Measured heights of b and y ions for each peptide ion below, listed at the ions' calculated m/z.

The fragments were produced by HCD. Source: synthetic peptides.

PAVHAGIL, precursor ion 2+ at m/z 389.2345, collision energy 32
132.102		509 "y1"
169.097		200 "b2"
203.116		290 "b4(2+)"
238.634		360 "b5(2+)"
245.186		70 "y2"
267.145		999 "b6(2+)"
268.166		70 "b3"
323.687		20 "b7(2+)"
405.224		460 "b4"
476.262		170 "b5"
510.303		120 "y5"
533.283		989 "b6"
609.372		40 "y6"
646.367		120 "b7"
680.409		110 "y7"

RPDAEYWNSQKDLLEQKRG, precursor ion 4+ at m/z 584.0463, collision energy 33
232.140		100 "y2"
254.161		130 "b2"
360.235		240 "y3"
365.714		70 "y6(2+)"
369.188		270 "b3"
422.256		70 "y7(2+)"
434.577		70 "y11(3+)"
440.225		250 "b4"
488.294		420 "y4"
543.817		220 "y9(2+)"
569.268		979 "b5"
607.846		80 "y10(2+)"
617.337		609 "y5"
651.362		440 "y11(2+)"
708.384		699 "y12(2+)"
730.421		280 "y6"
732.331		999 "b6"
745.837		350 "b12(2+)"
801.423		220 "y13(2+)"
802.379		150 "b13(2+)"
843.505		220 "y7"
918.410		160 "b7"
958.532		320 "y8"
1032.453		60 "b8"
1086.627		130 "y9"

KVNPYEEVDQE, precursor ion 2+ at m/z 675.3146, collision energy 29
148.060		559 "y1"
228.171		110 "b2"
276.119		380 "y2"
342.214		769 "b3"
366.190		40 "b6(2+)"
391.146		310 "y3"
430.711		100 "b7(2+)"
439.266		40 "b4"
480.245		40 "b8(2+)"
490.214		90 "y4"
537.759		40 "b9(2+)"
601.788		50 "b10(2+)"
602.330		240 "b5"
619.257		100 "y5"
731.372		440 "b6"
860.415		999 "b7"
959.483		899 "b8"
1008.416		110 "y8"
1074.510		739 "b9"
1202.569		190 "b10"

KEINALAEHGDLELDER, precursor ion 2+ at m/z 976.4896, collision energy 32
175.119		222 "y1"
304.162		999 "y2"
371.229		111 "b3"
532.273		55 "y4"
556.309		166 "b5"
661.315		55 "y5"
669.393		333 "b6"
740.430		111 "b7"
774.399		389 "y6"
791.379		166 "y14(2+)"
847.921		389 "y15(2+)"
869.473		278 "b8"
912.442		222 "y16(2+)"
946.448		611 "y8"
1006.532		111 "b9"
1083.506		555 "y9"
1212.549		333 "y10"
1283.586		555 "y11"
1396.670		333 "y12"
1467.707		55 "y13"
1648.818		55 "b15"

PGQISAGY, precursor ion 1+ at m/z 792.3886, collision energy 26
283.140		999 "b3"
396.224		589 "b4"
397.172		70 "y4"
483.256		160 "b5"
510.256		60 "y5"
554.293		290 "b6"
611.315		110 "b7"

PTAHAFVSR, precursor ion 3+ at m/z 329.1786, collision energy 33
175.119		529 "y1"
199.108		30 "b2"
204.106		190 "b4(2+)"
239.624		30 "b5(2+)"
262.151		250 "y2"
270.145		40 "b3"
358.696		330 "y6(2+)"
361.219		460 "y3"
394.214		30 "y7(2+)"
407.204		170 "b4"
444.738		20 "y8(2+)"
478.241		40 "b5"
508.288		759 "y4"
579.325		999 "y5"
716.384		140 "y6"
787.421		20 "y7"

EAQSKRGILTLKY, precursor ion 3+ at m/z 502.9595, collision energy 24
182.081		999 "y1"
201.087		105 "b2"
310.176		158 "y2"
482.303		53 "y8(2+)"
542.809		53 "b10(2+)"
589.866		210 "y10(2+)"
599.351		315 "b11(2+)"
653.896		210 "y11(2+)"
663.399		789 "b12(2+)"

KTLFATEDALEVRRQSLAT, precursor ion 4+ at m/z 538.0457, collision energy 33
120.066		270 "y1"
191.103		30 "y2"
230.150		30 "b2"
331.697		20 "b6(2+)"
343.234		70 "b3"
415.242		10 "y11(3+)"
465.778		160 "y8(2+)"
490.302		190 "b4"
530.299		310 "y9(2+)"
561.340		230 "b5"
586.841		260 "y10(2+)"
622.359		470 "y11(2+)"
662.387		90 "b6"
674.360		10 "y18(3+)"
677.372		30 "b18(3+)"
679.873		999 "y12(2+)"
744.394		480 "y13(2+)"
794.918		180 "y14(2+)"
830.437		30 "y15(2+)"
906.457		20 "b8"

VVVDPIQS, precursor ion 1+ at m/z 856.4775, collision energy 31
199.144		599 "b2"
234.108		849 "y2"
413.239		360 "b4"
444.245		999 "y4"
510.292		240 "b5"
559.272		280 "y5"
623.376		250 "b6"

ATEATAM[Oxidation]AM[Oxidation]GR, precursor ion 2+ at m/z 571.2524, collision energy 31
173.092		559 "b2"
175.119		90 "y1"
232.140		150 "y2"
299.128		80 "y5(2+)"
302.135		579 "b3"
373.172		110 "b4"
385.170		130 "y7(2+)"
450.213		500 "y4"
597.248		460 "y5"
668.285		799 "y6"
769.333		999 "y7"
840.370		759 "y8"
969.413		460 "y9"

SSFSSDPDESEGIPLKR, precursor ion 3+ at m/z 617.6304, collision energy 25
175.071		170 "b2"
322.140		40 "b3"
342.232		10 "y6(2+)"
409.172		60 "b4"
450.269		20 "y8(2+)"
513.351		70 "y4"
514.790		10 "y9(2+)"
620.830		460 "y11(2+)"
678.344		210 "y12(2+)"
683.456		10 "y6"
721.860		529 "y13(2+)"
765.376		999 "y14(2+)"
838.910		609 "y15(2+)"
882.426		20 "y16(2+)"

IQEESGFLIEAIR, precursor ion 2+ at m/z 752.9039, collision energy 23
175.119		110 "y1"
242.150		829 "b2"
288.203		50 "y2"
359.240		110 "y3"
371.193		230 "b3"
488.283		270 "y4"
500.235		150 "b4"
587.267		70 "b5"
601.367		200 "y5"
632.333		40 "y11(2+)"
644.289		30 "b6"
696.362		240 "y12(2+)"
714.451		210 "y6"
791.357		70 "b7"
861.519		110 "y7"
904.441		90 "b8"
918.541		280 "y8"
1005.573		350 "y9"
1017.525		70 "b9"
1134.615		280 "y10"
1146.568		30 "b10"
1217.605		30 "b11"
1263.658		999 "y11"
1330.689		30 "b12"
1391.717		10 "y12"